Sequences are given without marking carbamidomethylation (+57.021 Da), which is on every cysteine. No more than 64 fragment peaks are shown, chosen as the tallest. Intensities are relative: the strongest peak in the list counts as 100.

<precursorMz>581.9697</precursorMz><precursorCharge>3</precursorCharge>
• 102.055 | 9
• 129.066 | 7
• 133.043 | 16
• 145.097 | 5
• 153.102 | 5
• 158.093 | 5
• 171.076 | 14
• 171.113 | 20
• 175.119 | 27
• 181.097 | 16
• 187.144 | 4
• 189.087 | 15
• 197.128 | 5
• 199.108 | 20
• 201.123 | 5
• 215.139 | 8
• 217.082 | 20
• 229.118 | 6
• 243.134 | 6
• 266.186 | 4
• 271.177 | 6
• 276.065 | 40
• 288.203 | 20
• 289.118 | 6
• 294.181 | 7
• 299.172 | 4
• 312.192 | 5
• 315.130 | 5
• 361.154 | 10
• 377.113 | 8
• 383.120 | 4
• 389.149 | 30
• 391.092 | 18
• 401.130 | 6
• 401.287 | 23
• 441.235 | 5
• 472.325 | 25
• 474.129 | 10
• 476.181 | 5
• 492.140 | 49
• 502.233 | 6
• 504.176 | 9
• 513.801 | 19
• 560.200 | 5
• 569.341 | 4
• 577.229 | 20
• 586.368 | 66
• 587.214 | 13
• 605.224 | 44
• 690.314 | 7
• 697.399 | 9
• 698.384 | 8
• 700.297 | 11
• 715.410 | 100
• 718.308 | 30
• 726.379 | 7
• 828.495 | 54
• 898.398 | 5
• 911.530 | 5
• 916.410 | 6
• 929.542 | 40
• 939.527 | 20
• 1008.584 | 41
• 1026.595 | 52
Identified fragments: {"Imm-E": 102.06, "Imm-C(cam)": 133.04, "y1-NH3": 158.09, "internal PT-CO": 171.11, "y1": 175.12, "internal PT-H2O": 181.10, "internal TI-CO": 187.14, "a2": 189.09, "internal TI-H2O": 197.13, "internal PT": 199.11, "internal DI-CO": 201.12, "internal TI": 215.14, "b2": 217.08, "internal DI": 229.12, "internal IE": 243.13, "y2-NH3": 271.18, "internal DC": 276.07, "y2": 288.20, "internal LPT-H2O": 294.18, "internal NAI": 299.17, "internal LPT": 312.19, "internal ENA": 315.13, "b3": 377.11, "internal CDI": 389.15, "internal DCD": 391.09, "y3": 401.29, "internal PTIE": 441.24, "y4": 472.33, "b4-H2O": 474.13, "b4": 492.14, "internal CDIL": 502.23, "internal DCDI": 504.18, "y9^2": 513.80, "y5-NH3": 569.34, "a5": 577.23, "y5": 586.37, "b5-H2O": 587.21, "b5": 605.22, "a6": 690.31, "y6-H2O": 697.40, "y6-NH3": 698.38, "b6-H2O": 700.30, "y6": 715.41, "b6": 718.31, "y7": 828.50, "b8-H2O": 898.40, "y8-H2O": 911.53, "b8": 916.41, "y8": 929.54, "y9-H2O": 1008.58, "y9": 1026.60}
Shortlist: {"TDCDILPTIENAIIR": "very high, 99%"}
PTMs: only the fixed ones
Formula: C74H126N20O26S
Monoisotopic mass: 1742.8873 Da
Explained intensity: 91%
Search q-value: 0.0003
Protein match: Complement factor H-related protein C (Cfhr4, Q0KHD3)
Position in protein: 696-710
Taxon: Mus musculus

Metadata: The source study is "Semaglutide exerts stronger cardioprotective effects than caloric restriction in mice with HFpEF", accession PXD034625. Species sampled: Mus musculus. Experimental condition: material: blood plasma. The digesting enzyme was trypsin. Method used for fragmentation: HCD.